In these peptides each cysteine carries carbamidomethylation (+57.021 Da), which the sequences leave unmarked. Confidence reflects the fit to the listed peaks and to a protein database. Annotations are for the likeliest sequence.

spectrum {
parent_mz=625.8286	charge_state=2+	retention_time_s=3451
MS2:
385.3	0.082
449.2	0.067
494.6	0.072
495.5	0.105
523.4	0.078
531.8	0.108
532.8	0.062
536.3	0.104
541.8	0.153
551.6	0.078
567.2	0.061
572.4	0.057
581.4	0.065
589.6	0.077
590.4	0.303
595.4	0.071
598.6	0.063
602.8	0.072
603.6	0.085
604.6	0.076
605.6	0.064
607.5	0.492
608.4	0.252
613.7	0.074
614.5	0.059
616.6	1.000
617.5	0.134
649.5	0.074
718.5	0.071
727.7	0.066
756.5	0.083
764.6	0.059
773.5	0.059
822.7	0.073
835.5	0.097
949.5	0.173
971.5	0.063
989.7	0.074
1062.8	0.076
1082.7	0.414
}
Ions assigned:
m/z 495.5: y4
m/z 541.8: y9(2+)
m/z 590.4: y10(2+)
m/z 616.6: p-H2O(2+)
m/z 756.5: b7
m/z 1082.7: y9
ID: APPETFIEPNK(+8) (prob. 35%)

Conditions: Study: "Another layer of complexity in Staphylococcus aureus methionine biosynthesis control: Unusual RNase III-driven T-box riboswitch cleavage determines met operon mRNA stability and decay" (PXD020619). organism=Staphylococcus aureus subsp. aureus str. Newman. The proteins had been digested by trypsin. Which fragmentation method? CID. The fragment scans are low resolution (about ±0.5 m/z).